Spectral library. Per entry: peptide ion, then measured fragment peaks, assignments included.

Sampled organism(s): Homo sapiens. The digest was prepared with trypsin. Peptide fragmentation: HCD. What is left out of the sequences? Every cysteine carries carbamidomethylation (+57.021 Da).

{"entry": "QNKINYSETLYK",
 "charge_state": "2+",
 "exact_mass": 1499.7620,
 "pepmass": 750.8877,
 "data": {"101.071": [6, "a1"], "102.055": [5, "imm E"], "129.102": [61, "y1-H2O"], "130.086": [14, "y1-NH3"], "136.075": [21, "imm Y"], "147.112": [32, "y1"], "198.087": 4, "225.098": [11, "b2-H2O"], "226.082": [7, "b2-NH3"], "226.118": 9, "229.118": 7, "243.108": [9, "b2"], "292.165": [5, "y2-H2O"], "310.175": [37, "y2"], "336.166": 7, "337.150": 14, "353.192": [11, "b3-H2O"], "354.176": [8, "b3-NH3"], "358.159": 4, "389.251": 6, "423.260": [9, "y3"], "439.265": 6, "448.266": 4, "449.249": 5, "466.276": [5, "b4-H2O"], "467.260": [17, "b4-NH3"], "484.288": [7, "b4"], "524.307": [10, "y4"], "629.836": [10, "y10²⁺"], "636.369": 5, "701.466": 6, "733.372": 9, "733.866": 13, "740.381": [12, "y6"], "741.880": [61, "precursor-H2O²⁺"], "742.378": [100, "precursor-NH3²⁺"], "903.444": [11, "y7"], "1017.487": [30, "y8"], "1130.570": [21, "y9"], "1258.665": [6, "y10"]}}
Confidence: 0.99

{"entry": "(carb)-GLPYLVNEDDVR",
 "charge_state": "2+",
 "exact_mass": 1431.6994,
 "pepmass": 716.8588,
 "data": {"110.072": 12, "116.071": 11, "120.081": 6, "129.102": 6, "136.076": [11, "imm Y"], "157.097": 4, "175.119": [23, "y1"], "183.149": [6, "int LP-CO"], "186.125": [6, "a2"], "211.144": [6, "int LP"], "212.103": 6, "213.123": 4, "214.118": [21, "b2"], "215.139": 6, "228.134": 6, "229.155": 18, "230.114": 5, "233.128": [96, "int PY-CO"], "244.129": 6, "261.123": [88, "int PY"], "274.187": [100, "y2"], "311.172": [22, "b3"], "374.207": [60, "int LPY"], "389.214": [5, "y3"], "445.282": 10, "446.239": [11, "a4"], "473.277": [7, "int PYLV"], "474.231": [22, "b4"], "504.239": [5, "y4"], "587.315": [14, "b5"], "610.300": [43, "y10²⁺"], "633.281": [13, "y5"], "730.299": [5, "y6-NH3"], "747.326": [67, "y6"], "846.394": [70, "y7"], "880.482": 9, "895.506": 5, "959.481": [53, "y8"], "1122.543": [16, "y9"], "1219.589": [22, "y10"]}}
Confidence: 0.99

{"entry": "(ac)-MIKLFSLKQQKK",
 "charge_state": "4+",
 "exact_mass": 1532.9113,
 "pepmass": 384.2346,
 "data": {"120.081": [26, "imm F"], "129.102": [100, "y1-H2O"], "130.086": [7, "y1-NH3"], "146.063": [38, "a1"], "147.113": [10, "y1"], "173.129": 6, "174.058": [13, "b1"], "197.165": 5, "233.165": [12, "int LF-CO"], "242.186": [11, "int IK"], "261.160": [4, "int LF"], "270.181": 5, "330.215": [4, "y5²⁺"], "372.234": 5, "386.755": [7, "y6²⁺"], "410.923": 6, "411.257": 7, "416.600": [9, "y10³⁺"], "421.758": [4, "y7-NH3²⁺"], "430.271": [26, "y7²⁺"], "448.294": 4, "454.294": [16, "y11³⁺"], "454.628": [16, "y11³⁺ 13C"], "494.802": [4, "y8-H2O²⁺"], "503.806": [23, "y8²⁺"], "510.311": [4, "b4-H2O"], "513.315": [7, "y4-H2O"], "514.302": [6, "y4-NH3"], "528.321": [7, "b4"], "531.325": [9, "y4"], "551.342": [11, "y9-H2O²⁺"], "560.348": [57, "y9²⁺"], "615.392": [5, "y10-H2O²⁺"], "615.886": [8, "y10-NH3²⁺"], "624.395": [38, "y10²⁺"], "659.420": [9, "y5"], "859.536": [16, "y7"], "860.527": 8, "973.586": 4, "1006.603": [7, "y8"]}}
Confidence: 0.99

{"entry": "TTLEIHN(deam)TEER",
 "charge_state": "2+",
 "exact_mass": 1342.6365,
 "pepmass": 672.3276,
 "data": {"110.072": [6, "imm H"], "130.087": 6, "175.107": [10, "a2"], "175.119": [10, "y1"], "185.093": [13, "b2-H2O"], "203.103": [18, "b2"], "215.140": [8, "int TL"], "243.135": [14, "int LE"], "298.177": [30, "b3-H2O"], "304.163": [31, "y2"], "316.188": [8, "b3"], "344.182": [6, "int TLE"], "393.674": [22, "y6²⁺"], "417.234": [6, "a4"], "427.220": [10, "b4-H2O"], "445.231": [41, "b4"], "450.216": [14, "y7²⁺"], "505.732": [9, "y8-H2O²⁺"], "514.737": [12, "y8²⁺"], "534.254": [58, "y4"], "540.305": [5, "b5-H2O"], "558.318": [6, "b5"], "571.280": [34, "y9²⁺"], "603.278": 5, "621.805": [9, "y10²⁺"], "631.269": [5, "y5-H2O"], "632.253": [4, "y5-NH3"], "641.311": 7, "649.281": [77, "y5"], "663.322": [15, "precursor-H2O²⁺"], "667.381": [5, "a6"], "695.374": [11, "b6"], "713.387": 4, "768.332": [5, "y6-H2O"], "786.340": [100, "y6"], "810.401": [8, "b7"], "899.426": [36, "y7"], "1028.468": [22, "y8"], "1040.493": [6, "b9"], "1141.552": [17, "y9"]}}
Confidence: 0.99

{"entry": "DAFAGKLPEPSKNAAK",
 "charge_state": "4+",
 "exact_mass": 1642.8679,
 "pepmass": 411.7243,
 "data": {"102.055": [7, "imm E"], "103.054": 4, "120.081": [100, "imm F"], "129.102": [47, "y1-H2O"], "130.086": [10, "y1-NH3"], "136.076": 9, "141.066": 11, "147.113": [14, "y1"], "157.133": 6, "159.076": [57, "a2"], "175.119": 7, "186.123": [15, "int GK"], "187.071": [17, "b2"], "191.118": [20, "int AF-CO"], "199.107": [11, "int PE-CO"], "219.112": [8, "int AF"], "227.102": [13, "int PE"], "229.097": 4, "257.160": [6, "int AGK"], "281.197": 6, "299.207": [5, "int GKL"], "352.234": 5, "358.208": [26, "y7²⁺"], "370.244": [13, "int AGKL"], "403.232": [4, "y4"], "437.585": [9, "y13³⁺"], "455.297": 5, "471.255": [12, "y9²⁺"], "486.608": [4, "y14³⁺"], "517.313": 4, "527.797": [7, "y10²⁺"], "531.324": [4, "y5"], "569.303": [4, "int PSKNAA"], "596.341": 4, "618.356": [7, "y6"], "620.356": [5, "y12²⁺"], "639.309": 6, "655.874": [4, "y13²⁺"], "715.408": [25, "y7"], "941.503": [11, "y9"]}}
Confidence: 0.99